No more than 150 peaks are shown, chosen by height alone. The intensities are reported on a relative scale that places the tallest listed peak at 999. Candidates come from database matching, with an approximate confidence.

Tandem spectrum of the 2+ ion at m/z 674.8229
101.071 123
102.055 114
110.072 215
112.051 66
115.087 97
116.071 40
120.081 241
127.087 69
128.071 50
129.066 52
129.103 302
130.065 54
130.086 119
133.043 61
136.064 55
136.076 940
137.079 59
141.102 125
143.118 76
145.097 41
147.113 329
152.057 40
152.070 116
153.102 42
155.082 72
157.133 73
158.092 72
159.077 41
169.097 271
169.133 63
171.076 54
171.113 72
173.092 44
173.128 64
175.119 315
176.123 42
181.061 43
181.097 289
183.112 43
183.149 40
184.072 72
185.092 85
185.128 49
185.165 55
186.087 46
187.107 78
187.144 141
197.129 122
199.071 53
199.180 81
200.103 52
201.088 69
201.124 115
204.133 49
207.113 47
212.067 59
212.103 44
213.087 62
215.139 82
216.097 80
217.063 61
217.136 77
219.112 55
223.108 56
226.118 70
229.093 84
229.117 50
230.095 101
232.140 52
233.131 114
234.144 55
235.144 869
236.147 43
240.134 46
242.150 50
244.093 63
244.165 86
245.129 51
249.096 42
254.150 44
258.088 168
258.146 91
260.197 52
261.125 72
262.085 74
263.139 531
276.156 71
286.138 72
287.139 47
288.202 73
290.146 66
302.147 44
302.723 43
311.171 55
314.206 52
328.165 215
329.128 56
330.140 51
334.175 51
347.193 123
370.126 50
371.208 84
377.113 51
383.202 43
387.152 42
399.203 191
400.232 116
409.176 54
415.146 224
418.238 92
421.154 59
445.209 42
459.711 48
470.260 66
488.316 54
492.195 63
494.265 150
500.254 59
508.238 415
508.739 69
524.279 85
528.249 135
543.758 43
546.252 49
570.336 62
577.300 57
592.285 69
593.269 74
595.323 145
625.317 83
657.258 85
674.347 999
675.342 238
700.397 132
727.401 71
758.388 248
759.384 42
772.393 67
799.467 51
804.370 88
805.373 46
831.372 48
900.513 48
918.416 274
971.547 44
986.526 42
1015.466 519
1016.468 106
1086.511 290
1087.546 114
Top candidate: YVAPC[Carbamidomethyl]YAYVSR
ID confidence: 0.99
Competing matches: none
Mods: carbamidomethylation on C5
Error: +2.3 ppm
Intensity explained: 32%
Taxon: Caenorhabditis elegans
Order not fixed by the main ion series: Y1-V2, Y8-S10
Matched peaks:
133.04	immonium C(cam)
136.08	immonium Y
137.08	immonium Y M+1
158.09	y1-NH3
175.12	y1
176.12	y1 M+1
235.14	a2
236.15	a2 M+1
245.13	b2-H2O
263.14	b2
329.13	internal APC[Carbamidomethyl]
334.18	b3
421.15	internal PC[Carbamidomethyl]Y
459.71	y7²⁺
492.20	internal APC[Carbamidomethyl]Y
508.24	y8²⁺
508.74	y8²⁺ M+1
524.28	y4
543.76	y9²⁺
595.32	y5
758.39	y6
918.42	y7
1015.47	y8
1016.47	y8 M+1
1086.51	y9
Probable co-eluting peptide: M[Oxidation]NDATVPDVITR, 2+, precursor 674.34. Ions: b2 262.09, b3 377.11, y6 700.40, y7 799.47, y8 900.51

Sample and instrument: The study covers Caenorhabditis elegans and Homo sapiens. The digest was prepared with trypsin. Spectra were recorded on Q Exactive HF using HCD fragmentation.